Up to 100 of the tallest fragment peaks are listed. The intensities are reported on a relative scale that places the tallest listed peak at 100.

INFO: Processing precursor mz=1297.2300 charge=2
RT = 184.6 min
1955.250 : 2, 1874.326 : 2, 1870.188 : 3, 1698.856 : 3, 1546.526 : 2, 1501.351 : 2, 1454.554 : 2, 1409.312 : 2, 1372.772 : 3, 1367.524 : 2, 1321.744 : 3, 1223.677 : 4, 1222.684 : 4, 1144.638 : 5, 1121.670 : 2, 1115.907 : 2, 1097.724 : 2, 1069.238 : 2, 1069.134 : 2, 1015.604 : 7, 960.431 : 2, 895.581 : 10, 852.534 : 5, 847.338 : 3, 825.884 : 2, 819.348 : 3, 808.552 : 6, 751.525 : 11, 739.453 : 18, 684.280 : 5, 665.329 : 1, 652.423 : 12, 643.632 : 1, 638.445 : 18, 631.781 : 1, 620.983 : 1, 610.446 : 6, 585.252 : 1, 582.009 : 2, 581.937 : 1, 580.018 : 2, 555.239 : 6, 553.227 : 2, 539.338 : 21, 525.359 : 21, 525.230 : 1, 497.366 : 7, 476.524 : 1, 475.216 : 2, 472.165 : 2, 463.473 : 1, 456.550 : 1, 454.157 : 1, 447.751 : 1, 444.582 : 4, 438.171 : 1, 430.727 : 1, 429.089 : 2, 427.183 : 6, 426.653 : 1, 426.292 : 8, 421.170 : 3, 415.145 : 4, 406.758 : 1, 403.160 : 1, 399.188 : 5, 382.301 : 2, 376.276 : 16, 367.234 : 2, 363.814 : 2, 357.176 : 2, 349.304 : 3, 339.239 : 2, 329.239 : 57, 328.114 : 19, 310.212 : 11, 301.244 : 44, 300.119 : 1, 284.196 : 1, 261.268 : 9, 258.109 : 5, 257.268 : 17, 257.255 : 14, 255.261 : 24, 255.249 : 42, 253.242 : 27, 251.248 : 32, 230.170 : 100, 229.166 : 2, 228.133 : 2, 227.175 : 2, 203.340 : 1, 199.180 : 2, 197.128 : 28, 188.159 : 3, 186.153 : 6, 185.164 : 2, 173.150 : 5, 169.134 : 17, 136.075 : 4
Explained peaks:
immonium Y: 136.075
whole tag: 230.170
ILG internal: 284.196
SPD internal: 300.119
a1: 301.244
PVI internal: 310.212
PDD internal: 328.114
b1: 329.239
VQE internal: 357.176
y1: 376.276
QEY-H2O internal: 403.160
SPDD internal: 415.145
QEY internal: 421.170
b2: 426.292
PDDV internal: 427.183
a3: 497.366
b3: 525.359
y2: 539.338
PDDVQ internal: 555.239
a4: 610.446
b4: 638.445
y3: 652.423
PDDVQE internal: 684.280
y4: 739.453
b5: 751.525
b6: 808.552
y5: 852.534
b7: 895.581
y6: 1015.604
y7: 1144.638
b10: 1222.684
b10 13C: 1223.677
b11: 1321.744
y12: 1698.856
Proposed peptide: [+229.1629]-VPVILGSPDDVQEYISIYK[+229.1629] [99%]
Modifications: a TMT 6/10/11-plex tag on the N-terminus and a TMT 6/10/11-plex tag on K19
Theoretical neutral mass: 2592.4457 Da
Backbone bonds with an ion: 16 of 18
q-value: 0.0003
Precursor neutral mass: 2592.445 Da

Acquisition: The material is from Cyprinodon variegatus. Sample details: run type: fraction series; material: liver; sex: male; TMT mix: 5 ethinyl estradiol 100 ng/L pools and 5 solvent control (DMSO) pools; time: 7 days exposure. The protease used was trypsin. Instrument used: LTQ Orbitrap Elite.